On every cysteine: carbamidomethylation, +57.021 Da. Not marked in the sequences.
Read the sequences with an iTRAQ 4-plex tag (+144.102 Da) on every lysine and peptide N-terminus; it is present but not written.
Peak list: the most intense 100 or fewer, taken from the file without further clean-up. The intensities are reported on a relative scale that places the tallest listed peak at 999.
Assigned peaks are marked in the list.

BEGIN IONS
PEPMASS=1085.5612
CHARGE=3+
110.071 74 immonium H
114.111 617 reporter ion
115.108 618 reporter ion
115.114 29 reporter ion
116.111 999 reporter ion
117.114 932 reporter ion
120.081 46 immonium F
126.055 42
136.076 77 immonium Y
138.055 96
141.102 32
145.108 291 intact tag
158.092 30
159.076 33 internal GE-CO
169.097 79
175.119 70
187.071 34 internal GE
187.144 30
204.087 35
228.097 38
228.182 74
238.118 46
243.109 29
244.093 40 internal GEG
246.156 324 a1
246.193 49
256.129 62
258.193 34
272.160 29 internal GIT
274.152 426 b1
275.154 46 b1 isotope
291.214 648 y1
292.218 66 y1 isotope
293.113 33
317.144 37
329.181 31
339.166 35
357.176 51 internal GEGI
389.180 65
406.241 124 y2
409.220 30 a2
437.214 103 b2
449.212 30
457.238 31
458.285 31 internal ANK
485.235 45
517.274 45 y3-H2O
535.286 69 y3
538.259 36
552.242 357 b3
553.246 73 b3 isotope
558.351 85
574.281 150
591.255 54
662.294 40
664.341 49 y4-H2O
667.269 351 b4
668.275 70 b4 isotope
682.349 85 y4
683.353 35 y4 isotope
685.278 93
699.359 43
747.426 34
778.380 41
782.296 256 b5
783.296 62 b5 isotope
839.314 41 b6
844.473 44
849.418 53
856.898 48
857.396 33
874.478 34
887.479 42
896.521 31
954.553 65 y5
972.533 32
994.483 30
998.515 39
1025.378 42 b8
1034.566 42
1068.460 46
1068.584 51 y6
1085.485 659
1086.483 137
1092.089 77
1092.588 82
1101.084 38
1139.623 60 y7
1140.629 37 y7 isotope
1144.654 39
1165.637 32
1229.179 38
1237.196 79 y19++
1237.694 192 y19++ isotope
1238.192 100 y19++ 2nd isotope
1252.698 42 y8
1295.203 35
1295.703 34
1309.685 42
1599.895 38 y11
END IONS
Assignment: EYDDN[Deamidated]GEGITIFRPLHLANKFEDK (confidence 90%)
Modified residues: deamidation on N5
Formula: C138[13C]9H224N35[15N]3O45
Monoisotopic mass: 3253.6621 Da
Precursor error: -0.1 ppm
Backbone bonds with an ion: 16 of 23
Neutral mass: 3253.662 Da
Order taken from the database: E7-G8, I9-R13, P14-H16

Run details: Species sampled: Mus musculus. Conditions of this sample: material: sperm; itraq mix: Cmtm4 knockout and wild type. Proteolysis was carried out with trypsin. The data come from Q Exactive.